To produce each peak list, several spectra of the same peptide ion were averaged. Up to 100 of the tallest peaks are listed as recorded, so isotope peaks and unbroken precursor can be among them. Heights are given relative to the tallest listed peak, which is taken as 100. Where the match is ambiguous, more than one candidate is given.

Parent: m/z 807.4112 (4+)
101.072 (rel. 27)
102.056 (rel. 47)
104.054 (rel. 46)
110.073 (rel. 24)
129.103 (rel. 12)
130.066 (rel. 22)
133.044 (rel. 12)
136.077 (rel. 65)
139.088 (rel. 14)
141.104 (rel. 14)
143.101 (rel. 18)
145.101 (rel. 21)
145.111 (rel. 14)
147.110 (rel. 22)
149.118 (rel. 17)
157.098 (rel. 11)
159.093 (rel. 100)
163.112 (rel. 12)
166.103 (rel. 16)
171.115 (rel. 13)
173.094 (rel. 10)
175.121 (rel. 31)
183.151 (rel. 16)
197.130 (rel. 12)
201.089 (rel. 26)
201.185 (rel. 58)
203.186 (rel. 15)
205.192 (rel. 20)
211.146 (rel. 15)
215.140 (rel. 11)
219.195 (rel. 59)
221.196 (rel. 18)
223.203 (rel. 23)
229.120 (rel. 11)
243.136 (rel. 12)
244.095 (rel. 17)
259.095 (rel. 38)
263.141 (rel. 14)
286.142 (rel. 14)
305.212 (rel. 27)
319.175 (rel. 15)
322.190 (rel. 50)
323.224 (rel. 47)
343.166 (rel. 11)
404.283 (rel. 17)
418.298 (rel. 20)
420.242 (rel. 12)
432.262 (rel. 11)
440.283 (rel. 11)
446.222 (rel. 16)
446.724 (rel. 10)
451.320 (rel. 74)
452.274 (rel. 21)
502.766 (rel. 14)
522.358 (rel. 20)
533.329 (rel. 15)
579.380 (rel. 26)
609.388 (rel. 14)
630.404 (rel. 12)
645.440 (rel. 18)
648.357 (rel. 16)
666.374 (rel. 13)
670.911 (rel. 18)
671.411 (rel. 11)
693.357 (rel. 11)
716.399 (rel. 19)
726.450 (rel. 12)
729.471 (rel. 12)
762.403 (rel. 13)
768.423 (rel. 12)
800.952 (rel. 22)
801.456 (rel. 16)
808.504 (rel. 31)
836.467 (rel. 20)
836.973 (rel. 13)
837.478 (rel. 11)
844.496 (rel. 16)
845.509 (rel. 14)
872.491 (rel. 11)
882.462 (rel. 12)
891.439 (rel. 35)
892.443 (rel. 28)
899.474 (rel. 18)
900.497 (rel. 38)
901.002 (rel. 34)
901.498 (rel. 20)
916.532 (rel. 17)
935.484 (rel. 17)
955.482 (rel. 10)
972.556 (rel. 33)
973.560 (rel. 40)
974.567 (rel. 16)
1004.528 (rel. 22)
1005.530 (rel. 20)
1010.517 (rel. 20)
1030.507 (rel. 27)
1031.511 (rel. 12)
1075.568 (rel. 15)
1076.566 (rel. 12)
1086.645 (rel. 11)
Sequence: (+304.21)-FSQTMMWIDTVNGLIMVDC(+57.02)ASAK(+304.21)
Estimated probability: 90%
Bonds covered: 7 of 22 | Species: Escherichia coli | Order taken from the database: F1-T4, W7-V17, D18-A20
What each peak is: 451.32 y1, 522.36 y2, 609.39 y3, 955.48 y6, 768.42 b4, 899.47 b5, 1030.51 b6, 101.07 imm. Q, 104.05 imm. M, 133.04 imm. C(cam), 159.09 imm. W, 305.21 tag ion, 1031.51 b6 isotope

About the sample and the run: Sample: Escherichia coli. Fragmentation: HCD.